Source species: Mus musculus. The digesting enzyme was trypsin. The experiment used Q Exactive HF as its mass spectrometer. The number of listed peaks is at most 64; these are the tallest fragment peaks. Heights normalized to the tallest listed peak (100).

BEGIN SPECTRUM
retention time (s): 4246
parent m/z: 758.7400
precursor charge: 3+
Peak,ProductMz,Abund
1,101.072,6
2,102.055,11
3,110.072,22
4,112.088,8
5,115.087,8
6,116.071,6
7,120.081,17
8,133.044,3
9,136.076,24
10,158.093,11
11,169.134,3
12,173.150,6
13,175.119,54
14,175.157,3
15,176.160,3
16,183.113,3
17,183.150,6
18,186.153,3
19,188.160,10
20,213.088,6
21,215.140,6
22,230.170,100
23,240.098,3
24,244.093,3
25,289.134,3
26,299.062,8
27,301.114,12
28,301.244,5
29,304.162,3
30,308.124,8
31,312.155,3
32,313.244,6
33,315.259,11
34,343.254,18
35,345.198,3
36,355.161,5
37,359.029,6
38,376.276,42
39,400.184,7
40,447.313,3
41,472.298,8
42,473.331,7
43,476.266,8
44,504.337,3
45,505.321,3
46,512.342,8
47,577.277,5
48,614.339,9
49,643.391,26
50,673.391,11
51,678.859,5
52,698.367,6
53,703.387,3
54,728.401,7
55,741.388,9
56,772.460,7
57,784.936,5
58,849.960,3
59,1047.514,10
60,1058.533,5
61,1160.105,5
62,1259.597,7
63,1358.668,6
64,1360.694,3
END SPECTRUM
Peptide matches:
- [+229.1629]-LIC[+57.0215]GVSRPDEVLEC[+57.0215]IER - probable, 90%
Elemental formula: C93[13C]4H165N26[15N]O31S2 | Calculated monoisotopic mass: 2273.1711 Da | Error: +11.9 ppm | Share of listed intensity explained: 45% | Backbone bonds with an ion: 11 of 16 | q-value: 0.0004 | Source protein: Queuine tRNA-ribosyltransferase accessory subunit 2 (Qtrt2, B8ZXI1) | Location: 250-266 | Protein's organism: Mus musculus | Precursor neutral mass: 2273.198 Da
Fragment assignments: immonium E (102.055), immonium R-NH3 (112.088), immonium C(cam) (133.044), y1-NH3 (158.093), y1 (175.119), cleaved tag (230.170), y2 (304.162), a1 (315.259), b1 (343.254), y4 (577.277), b9^2+ (614.339), b4 (673.391), b10^2+ (678.859), b11^2+ (728.401), b5 (772.460), b12^2+ (784.936), y8 (1047.514), y10 (1259.597)